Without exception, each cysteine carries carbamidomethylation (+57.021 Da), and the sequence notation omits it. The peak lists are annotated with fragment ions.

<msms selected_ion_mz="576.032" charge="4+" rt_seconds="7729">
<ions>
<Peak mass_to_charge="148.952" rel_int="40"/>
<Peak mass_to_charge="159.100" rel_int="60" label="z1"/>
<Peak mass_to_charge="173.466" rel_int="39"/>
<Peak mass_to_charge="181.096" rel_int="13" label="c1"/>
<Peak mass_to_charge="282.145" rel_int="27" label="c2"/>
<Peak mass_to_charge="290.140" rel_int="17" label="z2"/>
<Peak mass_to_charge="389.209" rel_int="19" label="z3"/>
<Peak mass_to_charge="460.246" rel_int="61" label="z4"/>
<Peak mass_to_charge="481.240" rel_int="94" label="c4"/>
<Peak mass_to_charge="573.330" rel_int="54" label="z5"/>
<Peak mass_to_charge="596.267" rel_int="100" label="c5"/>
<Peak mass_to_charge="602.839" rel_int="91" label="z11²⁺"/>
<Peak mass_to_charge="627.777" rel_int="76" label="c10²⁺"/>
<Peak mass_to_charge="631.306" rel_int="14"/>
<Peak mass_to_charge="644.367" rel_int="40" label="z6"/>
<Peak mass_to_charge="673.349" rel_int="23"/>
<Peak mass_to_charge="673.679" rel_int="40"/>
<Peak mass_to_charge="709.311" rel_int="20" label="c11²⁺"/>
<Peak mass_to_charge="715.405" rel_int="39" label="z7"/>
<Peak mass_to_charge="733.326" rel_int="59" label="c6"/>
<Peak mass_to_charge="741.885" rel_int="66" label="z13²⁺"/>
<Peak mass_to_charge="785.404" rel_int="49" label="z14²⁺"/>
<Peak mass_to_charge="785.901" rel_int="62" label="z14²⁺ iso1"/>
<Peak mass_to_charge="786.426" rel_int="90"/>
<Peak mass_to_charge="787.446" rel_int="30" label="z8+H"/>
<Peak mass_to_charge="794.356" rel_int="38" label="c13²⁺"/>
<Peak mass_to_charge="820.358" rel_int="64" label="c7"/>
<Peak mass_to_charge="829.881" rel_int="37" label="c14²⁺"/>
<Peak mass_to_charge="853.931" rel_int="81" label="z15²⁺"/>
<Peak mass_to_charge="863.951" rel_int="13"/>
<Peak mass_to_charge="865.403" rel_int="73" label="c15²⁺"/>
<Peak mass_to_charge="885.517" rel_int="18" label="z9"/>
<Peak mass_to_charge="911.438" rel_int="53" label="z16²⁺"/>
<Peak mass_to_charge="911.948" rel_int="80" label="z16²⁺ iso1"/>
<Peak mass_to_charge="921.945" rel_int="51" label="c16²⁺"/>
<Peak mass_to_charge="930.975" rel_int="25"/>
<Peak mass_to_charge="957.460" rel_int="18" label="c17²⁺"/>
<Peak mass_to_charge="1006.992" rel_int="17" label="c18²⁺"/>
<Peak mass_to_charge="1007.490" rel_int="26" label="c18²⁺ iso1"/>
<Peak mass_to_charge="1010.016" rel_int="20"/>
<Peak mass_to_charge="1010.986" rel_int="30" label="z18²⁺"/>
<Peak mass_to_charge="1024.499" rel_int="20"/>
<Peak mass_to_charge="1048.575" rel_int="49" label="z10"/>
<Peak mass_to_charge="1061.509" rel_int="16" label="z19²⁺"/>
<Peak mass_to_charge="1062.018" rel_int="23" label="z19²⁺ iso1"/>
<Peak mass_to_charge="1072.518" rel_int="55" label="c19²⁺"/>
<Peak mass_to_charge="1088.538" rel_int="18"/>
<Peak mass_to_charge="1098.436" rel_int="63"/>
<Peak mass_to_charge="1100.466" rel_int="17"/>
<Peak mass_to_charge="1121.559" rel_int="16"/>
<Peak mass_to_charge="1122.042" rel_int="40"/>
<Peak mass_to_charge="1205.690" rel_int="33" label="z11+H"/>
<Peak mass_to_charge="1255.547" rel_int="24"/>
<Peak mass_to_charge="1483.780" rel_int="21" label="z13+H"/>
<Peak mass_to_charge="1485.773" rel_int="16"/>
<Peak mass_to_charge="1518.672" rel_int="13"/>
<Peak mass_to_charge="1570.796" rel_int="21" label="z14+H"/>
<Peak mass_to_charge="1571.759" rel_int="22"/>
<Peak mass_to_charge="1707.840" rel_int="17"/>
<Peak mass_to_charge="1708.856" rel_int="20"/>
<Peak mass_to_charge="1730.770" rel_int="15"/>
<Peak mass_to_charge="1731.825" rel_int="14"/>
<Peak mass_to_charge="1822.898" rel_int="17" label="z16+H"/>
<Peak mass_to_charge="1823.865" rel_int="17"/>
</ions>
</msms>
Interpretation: YTAQDHSDYRYVAAALAVMR
Confidence: 99%
Monoisotopic mass: 2300.1008 Da
Matched intensity: 74%
Backbone bonds with an ion: 16 of 19
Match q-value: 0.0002
Order not shown by the fragments: A3-Q4, D8-Y9, V12-A13

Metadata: The sample was taken from Mus musculus. Conditions of this sample: run type: fraction series; strain: C57BL/6; material: hippocampus; extract: synaptosome fraction; treatment: DSSO cross-linking; fraction: SCX fraction 18. The enzyme used for digestion was trypsin. Peptides were fragmented with ETD and the spectra were recorded on LTQ Orbitrap Elite.